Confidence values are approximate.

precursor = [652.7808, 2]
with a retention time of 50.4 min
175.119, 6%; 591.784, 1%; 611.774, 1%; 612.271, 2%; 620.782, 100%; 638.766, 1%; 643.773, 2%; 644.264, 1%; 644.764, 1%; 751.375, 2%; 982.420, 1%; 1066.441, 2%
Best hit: SAM[Oxidation]PEGYVQER + a sodium ion in place of a proton (+21.982 Da) (site open)
Probability correct: 0.40
Explained peaks:
ion	m/z
y(1)	175.119
y(6)	751.375
y(8)-NH3	982.420
b(10)-CH4SO	1066.441
precursor-CH4SO 2+	620.782
precursor-H2O 2+	643.773
precursor-NH3 2+	644.264
precursor-NH3 2+ isotope	644.764

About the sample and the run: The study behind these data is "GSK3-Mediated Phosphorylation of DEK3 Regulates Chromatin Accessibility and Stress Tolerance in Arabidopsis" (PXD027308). The specimen is from Arabidopsis thaliana. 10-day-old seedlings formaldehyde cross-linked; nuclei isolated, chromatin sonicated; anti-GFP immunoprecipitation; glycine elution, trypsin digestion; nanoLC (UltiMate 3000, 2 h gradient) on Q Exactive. The sample: material: seedling nuclei; time: 10 days old; genotype: DEK3 T313D-GFP (phospho-mimic); treatment: GFP immunoprecipitation; extract: anti-GFP pull-down of cross-linked nuclear extract. Proteolysis was carried out with trypsin. These are HCD spectra acquired on Q Exactive.